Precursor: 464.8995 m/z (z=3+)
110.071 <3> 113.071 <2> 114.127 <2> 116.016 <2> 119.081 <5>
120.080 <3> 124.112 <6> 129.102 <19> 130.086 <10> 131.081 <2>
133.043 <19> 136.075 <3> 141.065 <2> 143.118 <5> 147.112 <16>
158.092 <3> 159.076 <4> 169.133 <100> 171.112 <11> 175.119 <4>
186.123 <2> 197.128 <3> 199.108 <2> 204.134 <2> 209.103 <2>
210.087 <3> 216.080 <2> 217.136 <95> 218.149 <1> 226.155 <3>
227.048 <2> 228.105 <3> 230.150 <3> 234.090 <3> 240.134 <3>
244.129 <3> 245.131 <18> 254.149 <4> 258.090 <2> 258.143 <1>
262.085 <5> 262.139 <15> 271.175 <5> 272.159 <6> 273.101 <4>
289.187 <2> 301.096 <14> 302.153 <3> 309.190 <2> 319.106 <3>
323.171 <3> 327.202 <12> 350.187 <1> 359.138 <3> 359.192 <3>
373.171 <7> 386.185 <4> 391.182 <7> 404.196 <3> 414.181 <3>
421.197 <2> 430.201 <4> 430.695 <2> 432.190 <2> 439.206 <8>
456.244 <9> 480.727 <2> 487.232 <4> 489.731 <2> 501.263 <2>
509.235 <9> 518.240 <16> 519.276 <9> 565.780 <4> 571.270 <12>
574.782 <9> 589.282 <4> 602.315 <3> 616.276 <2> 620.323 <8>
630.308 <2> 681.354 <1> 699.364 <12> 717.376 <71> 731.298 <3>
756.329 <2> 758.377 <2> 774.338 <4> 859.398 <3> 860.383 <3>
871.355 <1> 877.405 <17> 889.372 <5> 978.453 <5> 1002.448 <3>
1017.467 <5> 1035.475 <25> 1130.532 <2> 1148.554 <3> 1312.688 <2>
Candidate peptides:
#1 LMLGTC[Carbamidomethyl]PTKEDK (0.99)
Molecular formula: C58H101N15O20S2
Monoisotopic mass: 1391.6789 Da
From protein: Inositol 1,4,5-trisphosphate-gated calcium channel ITPR3 (ITPR3, Q14573)
Residues: 415-426
Taxon: Homo sapiens
Stretches of unproven order: L1-M2
Peaks accounted for:
217.136 a2
717.376 y6
1035.475 y9
129.102 y1-H2O
133.043 C(cam) immonium
245.131 b2
877.405 y7
147.112 y1
518.240 y9++
262.139 y2
301.096 internal GTC[Carbamidomethyl]-H2O
571.270 internal PTKED
327.202 internal PTK
699.364 y6-H2O
171.112 internal LG
130.086 y1-NH3
509.235 y9-H2O++
519.276 y4
456.244 internal PTKE
574.782 y10++
620.323 y5
439.206 y7++
373.171 y3-H2O
391.182 y3
272.159 internal LGT
978.453 y8
143.118 internal LG-CO
1017.467 y9-H2O
262.085 internal TC[Carbamidomethyl]
159.076 internal GT
565.780 y10-H2O++
430.201 y7-H2O++
254.149 internal LGT-H2O
487.232 internal C[Carbamidomethyl]PTK
359.192 y6++
230.150 internal TK
860.383 y7-NH3
359.138 internal TC[Carbamidomethyl]P
302.153 y5-NH3++
319.106 internal GTC[Carbamidomethyl]
240.134 internal KE-H2O
1148.554 y10
859.398 y7-H2O
244.129 y2-H2O
602.315 y5-H2O
234.090 internal TC[Carbamidomethyl]-CO
432.190 internal LGTC[Carbamidomethyl]
430.695 y7-NH3++
199.108 internal PT
131.081 internal GT-CO
489.731 y8++
480.727 y8-H2O++
501.263 y4-H2O
141.065 internal GT-H2O
258.090 internal C[Carbamidomethyl]P
309.190 internal PTK-H2O
350.187 y6-H2O++
258.143 internal KE

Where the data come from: The biological material was derived from Homo sapiens. Conditions of this sample: clinical group: histologically normal; time: adult; material: testis; extract: basic reversed-phase peptide fractionation; method: basic reversed-phase fractionation, LTQ Orbitrap Elite; fraction: 13. The protease used was trypsin. The peptide ions were fragmented by HCD.